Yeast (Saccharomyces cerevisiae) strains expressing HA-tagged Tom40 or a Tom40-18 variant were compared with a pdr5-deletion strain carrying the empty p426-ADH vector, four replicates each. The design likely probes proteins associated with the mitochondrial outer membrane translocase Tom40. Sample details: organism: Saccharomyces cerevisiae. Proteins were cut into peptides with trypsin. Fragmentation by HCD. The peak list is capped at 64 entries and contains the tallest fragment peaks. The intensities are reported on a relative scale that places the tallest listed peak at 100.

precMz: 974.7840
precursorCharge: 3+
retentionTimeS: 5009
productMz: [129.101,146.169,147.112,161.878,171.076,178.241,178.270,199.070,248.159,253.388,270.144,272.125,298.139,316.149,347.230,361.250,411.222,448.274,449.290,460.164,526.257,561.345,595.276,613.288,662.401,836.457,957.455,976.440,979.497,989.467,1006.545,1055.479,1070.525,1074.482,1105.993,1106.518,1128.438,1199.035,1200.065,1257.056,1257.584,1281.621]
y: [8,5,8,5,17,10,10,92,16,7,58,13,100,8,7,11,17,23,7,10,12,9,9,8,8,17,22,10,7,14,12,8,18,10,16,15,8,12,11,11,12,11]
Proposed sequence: [+26.0157]-DGVLDSVTDQDSKDSTYSM[+15.9949]SSTLSLTK - good
Modifications: an acetaldehyde adduct on the N-terminus and oxidation on M19; Calculated mass: 2921.3336 Da; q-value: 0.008; Measured neutral mass: 2921.330 Da; Residues whose order the peaks leave open: D1-G2, D9-Y17, S18-M19, T22-L23
What each peak is: 147.11 (y1), 248.16 (y2), 361.25 (y3), 448.27 (y4), 662.40 (y6), 836.46 (y8), 1070.53 (y10), 1055.48 (y19^2), 1105.99 (y20^2), 1199.04 (y22^2), 199.07 (b2), 298.14 (b3), 411.22 (b4), 526.26 (b5), 613.29 (b6), 129.10 (y1-H2O), 989.47 (y18-NH3^2), 595.28 (b6-H2O), 171.08 (a2), 270.14 (a3), 316.15 (int. LDS), 460.16 (int. TDQD)